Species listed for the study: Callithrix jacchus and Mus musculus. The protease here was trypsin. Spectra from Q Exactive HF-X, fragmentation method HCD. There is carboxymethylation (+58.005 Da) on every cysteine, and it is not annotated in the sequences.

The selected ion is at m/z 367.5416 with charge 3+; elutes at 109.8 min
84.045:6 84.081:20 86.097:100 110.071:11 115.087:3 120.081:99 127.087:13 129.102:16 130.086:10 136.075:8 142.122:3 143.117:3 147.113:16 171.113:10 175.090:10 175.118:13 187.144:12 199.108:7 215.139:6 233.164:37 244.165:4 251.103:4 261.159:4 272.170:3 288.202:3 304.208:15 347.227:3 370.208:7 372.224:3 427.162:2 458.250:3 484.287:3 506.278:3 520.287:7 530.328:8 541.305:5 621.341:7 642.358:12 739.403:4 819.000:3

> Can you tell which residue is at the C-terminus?
Lysine (K)

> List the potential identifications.
FITPTGHSLK [0.99]

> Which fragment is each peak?
  84.081 K-NH3 immonium
  86.097 L/I immonium
  110.071 H immonium
  120.081 F immonium
  129.102 y_1-H2O
  130.086 y_1-NH3
  147.113 y_1
  171.113 int. TP-CO
  187.144 int. IT-CO
  199.108 int. TP
  215.139 int. IT
  233.164 a_2
  261.159 b_2
  347.227 y_3
  370.208 y_7++
  484.287 y_4
  541.305 y_5
  642.358 y_6
  739.403 y_7

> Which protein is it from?
Septin-8 (SEPTIN8, B0KWP7, Callithrix jacchus), residues 156 to 165; the same sequence is also encoded elsewhere (other genes: 3).

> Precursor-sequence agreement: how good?
Against the calculated m/z of 367.5415, the error is +0.3 ppm.

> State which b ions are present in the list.
b2.